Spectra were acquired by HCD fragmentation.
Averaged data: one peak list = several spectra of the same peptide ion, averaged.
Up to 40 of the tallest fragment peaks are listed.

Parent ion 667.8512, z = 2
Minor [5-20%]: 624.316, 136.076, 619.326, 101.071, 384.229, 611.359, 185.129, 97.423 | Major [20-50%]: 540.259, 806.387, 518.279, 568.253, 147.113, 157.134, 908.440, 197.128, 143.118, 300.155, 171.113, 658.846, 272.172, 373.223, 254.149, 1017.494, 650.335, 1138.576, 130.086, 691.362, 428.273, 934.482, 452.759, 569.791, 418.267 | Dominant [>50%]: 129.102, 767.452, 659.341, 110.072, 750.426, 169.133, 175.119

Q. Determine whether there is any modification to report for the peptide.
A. Yes, modified as follows: deamidation on N6.

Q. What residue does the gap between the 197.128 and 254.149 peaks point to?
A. Delta = 57.021; match: glycine (G) (residue mass 57.021).

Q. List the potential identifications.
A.
1. PVGFKN(+0.98)GTDGTIK, secure

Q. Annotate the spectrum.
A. y1-H2O (129.102); y1-NH3 (130.086); y1 (147.113); a2 (169.133); b2 (197.128); b3 (254.149); y4 (418.267); y11++ (569.791); y12++ (619.326); precursor-H2O++ (658.846); precursor-NH3++ (659.341); y7 (691.362); y8 (806.387); y9 (934.482); y11 (1138.576)